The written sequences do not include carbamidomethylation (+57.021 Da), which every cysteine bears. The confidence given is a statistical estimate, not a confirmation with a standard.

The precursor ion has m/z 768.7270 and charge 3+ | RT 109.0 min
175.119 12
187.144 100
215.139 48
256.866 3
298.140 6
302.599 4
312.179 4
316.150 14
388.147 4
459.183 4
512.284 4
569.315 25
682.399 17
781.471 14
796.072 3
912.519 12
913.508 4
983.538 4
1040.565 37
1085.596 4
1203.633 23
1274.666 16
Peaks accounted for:
175.119 → y1
312.179 → y2
569.315 → y5
682.399 → y6
781.471 → y7
912.519 → y8
983.538 → y9
1040.565 → y10
1203.633 → y11
1274.666 → y12
215.139 → b2
187.144 → a2
298.140 → internal VDT-H2O
316.150 → internal VDT
388.147 → internal SDNA
Candidate peptides:
1) TIVDTISDNAAYGAMVLGTVHR, 0.99
Modified residues: none
Precursor mass error: +0.5 ppm
Explained intensity: 93%
Bonds covered: 11 of 21
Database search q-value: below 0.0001
Precursor neutral mass: 2303.159 Da
Order taken from the database: T1-I2, V3-A10, G18-V20

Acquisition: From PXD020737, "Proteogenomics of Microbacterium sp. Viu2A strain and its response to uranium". The sample is from Microbacterium sp. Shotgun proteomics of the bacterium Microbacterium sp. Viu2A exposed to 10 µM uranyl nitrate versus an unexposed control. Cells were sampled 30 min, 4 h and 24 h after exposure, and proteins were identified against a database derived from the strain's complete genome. Recorded for this sample: strain: Viu2A. The proteins had been digested by trypsin. MS/MS acquired on Q Exactive HF.